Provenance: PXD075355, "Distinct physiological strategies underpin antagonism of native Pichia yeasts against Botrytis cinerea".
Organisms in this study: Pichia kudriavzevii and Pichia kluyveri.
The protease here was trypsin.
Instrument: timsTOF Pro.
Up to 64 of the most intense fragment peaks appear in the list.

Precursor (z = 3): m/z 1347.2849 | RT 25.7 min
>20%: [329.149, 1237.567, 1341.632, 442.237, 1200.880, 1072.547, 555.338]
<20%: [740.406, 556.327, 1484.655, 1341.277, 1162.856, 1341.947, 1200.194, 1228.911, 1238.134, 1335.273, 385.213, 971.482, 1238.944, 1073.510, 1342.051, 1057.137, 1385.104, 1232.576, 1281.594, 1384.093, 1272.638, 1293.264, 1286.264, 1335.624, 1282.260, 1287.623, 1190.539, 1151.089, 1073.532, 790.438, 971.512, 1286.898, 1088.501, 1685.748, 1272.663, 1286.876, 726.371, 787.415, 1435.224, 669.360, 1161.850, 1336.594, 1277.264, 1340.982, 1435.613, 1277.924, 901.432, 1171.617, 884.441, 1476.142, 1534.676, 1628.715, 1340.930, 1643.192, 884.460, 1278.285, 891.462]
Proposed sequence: IEAASGGSINGECKYENGQLSSPDGCTVTVTSGSANIIFY (confidence 90%)
Mods: none; Formula: C171H267N45O64S2; Error: -3.3 ppm; Intensity explained: 35%; Measured neutral mass: 4038.833 Da
Fragment ions: y2 (329.149) | precursor-NH3^3+ (1341.632) | y3 (442.237) | y10 (1072.547) | y6 (740.406) | b30^2+ (1484.655) | precursor-H2O^3+ (1341.277) | b4 (385.213) | y9 (971.482) | y12 (1272.638) | y5 (669.360) | y11 (1171.617) | b30-NH3^2+ (1476.142) | y8 (884.460)